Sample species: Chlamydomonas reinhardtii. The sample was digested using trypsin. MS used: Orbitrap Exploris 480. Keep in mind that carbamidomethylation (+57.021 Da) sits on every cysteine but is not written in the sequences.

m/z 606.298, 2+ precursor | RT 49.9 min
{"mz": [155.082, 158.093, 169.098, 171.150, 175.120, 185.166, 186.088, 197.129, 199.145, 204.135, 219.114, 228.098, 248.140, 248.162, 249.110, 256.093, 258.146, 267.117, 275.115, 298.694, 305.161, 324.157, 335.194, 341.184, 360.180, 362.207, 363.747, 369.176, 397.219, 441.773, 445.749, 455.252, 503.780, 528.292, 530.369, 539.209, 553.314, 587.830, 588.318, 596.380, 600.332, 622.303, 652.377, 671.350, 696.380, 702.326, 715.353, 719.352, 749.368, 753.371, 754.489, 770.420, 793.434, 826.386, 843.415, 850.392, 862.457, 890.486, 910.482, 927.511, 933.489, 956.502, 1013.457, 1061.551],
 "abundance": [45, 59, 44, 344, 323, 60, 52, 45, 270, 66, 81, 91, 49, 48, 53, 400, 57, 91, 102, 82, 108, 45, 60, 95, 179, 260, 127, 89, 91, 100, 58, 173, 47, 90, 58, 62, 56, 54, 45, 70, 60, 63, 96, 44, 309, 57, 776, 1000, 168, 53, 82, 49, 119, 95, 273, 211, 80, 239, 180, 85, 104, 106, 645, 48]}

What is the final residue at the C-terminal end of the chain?
Arginine, R.

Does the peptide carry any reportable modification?
No modification to report.

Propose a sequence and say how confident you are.
VVYMPSCVTR
Assignment confidence: 98%

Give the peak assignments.
175.120	y1
622.303	y5
719.352	y6
360.180	y6^2
850.392	y7
1013.457	y8
199.145	b2
362.207	b3
158.093	y1-NH3
702.326	y6-NH3
171.150	a2

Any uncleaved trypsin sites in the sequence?
Count: 0.

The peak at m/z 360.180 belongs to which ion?
The signal at m/z 360.180 is annotated y6^2: the last 6 residues (PSCVTR), charge 2+.

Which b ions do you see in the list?
b2 and b3.

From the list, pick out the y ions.
y1, y5, y6, y7 and y8.